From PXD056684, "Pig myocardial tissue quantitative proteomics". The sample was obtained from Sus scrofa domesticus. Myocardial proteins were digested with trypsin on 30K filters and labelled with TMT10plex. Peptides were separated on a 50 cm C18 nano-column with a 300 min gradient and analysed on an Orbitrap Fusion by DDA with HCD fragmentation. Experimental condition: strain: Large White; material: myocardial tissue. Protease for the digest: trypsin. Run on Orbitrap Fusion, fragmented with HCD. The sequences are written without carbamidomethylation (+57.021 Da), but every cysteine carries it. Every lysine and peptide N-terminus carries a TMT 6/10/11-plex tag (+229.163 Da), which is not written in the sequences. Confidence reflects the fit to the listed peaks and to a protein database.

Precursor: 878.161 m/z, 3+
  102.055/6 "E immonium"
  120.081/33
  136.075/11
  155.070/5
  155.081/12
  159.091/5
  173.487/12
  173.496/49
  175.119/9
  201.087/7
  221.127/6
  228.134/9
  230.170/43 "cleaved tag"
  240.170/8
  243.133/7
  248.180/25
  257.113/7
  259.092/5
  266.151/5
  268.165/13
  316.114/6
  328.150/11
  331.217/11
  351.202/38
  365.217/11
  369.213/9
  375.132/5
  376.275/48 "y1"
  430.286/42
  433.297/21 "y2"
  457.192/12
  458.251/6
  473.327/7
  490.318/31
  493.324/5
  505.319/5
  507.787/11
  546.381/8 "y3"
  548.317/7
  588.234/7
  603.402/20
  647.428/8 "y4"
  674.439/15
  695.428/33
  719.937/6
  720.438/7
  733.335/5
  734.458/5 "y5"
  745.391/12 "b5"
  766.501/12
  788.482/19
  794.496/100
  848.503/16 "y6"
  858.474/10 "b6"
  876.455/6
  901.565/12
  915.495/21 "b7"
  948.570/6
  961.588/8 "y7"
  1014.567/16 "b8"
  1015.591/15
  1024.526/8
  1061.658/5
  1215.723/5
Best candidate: GTDELLGVMDQVAIINSTLGK (high, 99%)
Molecular formula: C109[13C]8H200N26[15N]2O37S
Theoretical neutral mass: 2631.4559 Da
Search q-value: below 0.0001
Precursor neutral mass: 2631.461 Da
Probably co-isolated: TVPPAVPGITFLSGGQSEEEASINLNAINK, charge 4, m/z 878.73; its peaks: b2 430.286, y2 490.318, y3 603.402, y4 674.439, b5 695.428, y5 788.482, b6 794.496, y6 901.565, b8 948.570, b9 1061.658, y9 1215.723